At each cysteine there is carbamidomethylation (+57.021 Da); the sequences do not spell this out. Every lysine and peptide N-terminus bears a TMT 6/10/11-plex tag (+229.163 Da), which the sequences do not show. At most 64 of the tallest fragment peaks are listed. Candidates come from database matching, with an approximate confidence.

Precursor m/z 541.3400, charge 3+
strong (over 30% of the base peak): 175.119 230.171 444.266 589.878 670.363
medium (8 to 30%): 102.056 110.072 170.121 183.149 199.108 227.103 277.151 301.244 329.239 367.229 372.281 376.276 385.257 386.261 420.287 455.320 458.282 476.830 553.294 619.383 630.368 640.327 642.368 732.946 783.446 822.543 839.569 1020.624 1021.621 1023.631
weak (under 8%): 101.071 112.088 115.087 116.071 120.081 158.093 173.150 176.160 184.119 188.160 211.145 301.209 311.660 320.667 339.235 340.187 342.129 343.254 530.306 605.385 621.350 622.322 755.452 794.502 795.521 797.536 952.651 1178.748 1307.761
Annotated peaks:
mz,ion
175.119,y1+
385.257,y3+
839.569,y5+
420.287,y5++
952.651,y6+
476.830,y6++
1178.748,y8+
589.878,y8++
329.239,b1+
444.266,b2+
670.363,b4+
783.446,b5+
619.383,b7++
158.093,y1-NH3+
822.543,y5-NH3+
301.244,a1+
642.368,a4+
755.452,a5+
183.149,LP-CO internal
199.108,PE-CO internal
211.145,LP internal
227.103,PE internal
340.187,PEL internal
342.129,DPE internal
455.320,PK internal
794.502,PELPK internal
102.056,imm E
112.088,imm R-NH3
230.171,whole tag
First choice: VDPELPKPLR (99%)
Calculated monoisotopic mass: 1620.9969 Da | Bonds covered: 6 of 9 | Protein: Nestin (Nes, Q6P5H2) | Residues: 1067-1076 | Species: Mus musculus | Residues whose order the peaks leave open: P3-E4, P6-K7, P8-L9

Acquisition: The sample was taken from Mus musculus. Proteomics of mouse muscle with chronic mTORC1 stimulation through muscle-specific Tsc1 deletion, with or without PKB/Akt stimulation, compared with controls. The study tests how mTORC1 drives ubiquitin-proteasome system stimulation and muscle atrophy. Protein cleavage by trypsin. What were the spectra measured on? Q Exactive HF.